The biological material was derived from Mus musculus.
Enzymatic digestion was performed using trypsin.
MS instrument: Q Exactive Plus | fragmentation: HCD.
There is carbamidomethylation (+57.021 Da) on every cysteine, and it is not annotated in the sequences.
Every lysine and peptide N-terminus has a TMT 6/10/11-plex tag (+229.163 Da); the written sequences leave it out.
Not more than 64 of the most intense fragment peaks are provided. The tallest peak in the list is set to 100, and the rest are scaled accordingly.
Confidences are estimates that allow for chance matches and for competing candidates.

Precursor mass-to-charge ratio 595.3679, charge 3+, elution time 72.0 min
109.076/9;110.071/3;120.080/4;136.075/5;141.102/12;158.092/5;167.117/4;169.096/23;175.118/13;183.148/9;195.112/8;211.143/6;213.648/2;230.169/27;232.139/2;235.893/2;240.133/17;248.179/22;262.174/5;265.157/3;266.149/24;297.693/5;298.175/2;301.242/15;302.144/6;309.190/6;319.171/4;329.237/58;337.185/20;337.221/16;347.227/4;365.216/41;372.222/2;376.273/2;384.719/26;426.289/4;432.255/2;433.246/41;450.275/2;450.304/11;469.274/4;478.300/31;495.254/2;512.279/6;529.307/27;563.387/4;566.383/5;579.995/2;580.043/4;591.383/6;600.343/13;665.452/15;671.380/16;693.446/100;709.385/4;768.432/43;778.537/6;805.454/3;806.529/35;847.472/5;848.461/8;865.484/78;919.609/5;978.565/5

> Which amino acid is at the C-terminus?
Arginine [R].

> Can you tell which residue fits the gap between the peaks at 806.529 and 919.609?
The gap comes to 113.080. The residue that fits is leucine or isoleucine (L/I), residue mass 113.084.

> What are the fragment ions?
175.118	y(1) +R
232.139	y(2) +G
319.171	y(3) +S
432.255	y(4) +L
529.307	y(5) +P
265.157	y(5)²⁺
600.343	y(6) +A
671.380	y(7) +A
768.432	y(8) +P
384.719	y(8)²⁺
865.484	y(9) +P
433.246	y(9)²⁺
978.565	y(10) +I
329.237	b(1) +V
426.289	b(2) +P
693.446	b(5) +PAV
806.529	b(6) +I
919.609	b(7) +I
158.092	y(1)-NH3
302.144	y(3)-NH3
512.279	y(5)-NH3
847.472	y(9)-H2O
848.461	y(9)-NH3
301.242	a(1)
665.452	a(5)
778.537	a(6)
141.102	int PA-CO
167.117	int PP-CO
169.096	int PA
183.148	int IP-CO
195.112	int PP
211.143	int IP
240.133	int PAA
266.149	int PPA
298.175	int PLS
337.185	int PPAA
365.216	int PPAV
478.300	int PPAVI
591.383	int PPAVII
230.169	tag ion

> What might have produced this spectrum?
VPPAVIIPPAAPLSGR
Est. probability: 0.99

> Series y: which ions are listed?
y1, y2, y3, y4, y5, y6, y7, y8, y9 and y10.

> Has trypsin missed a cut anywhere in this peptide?
No missed cleavages.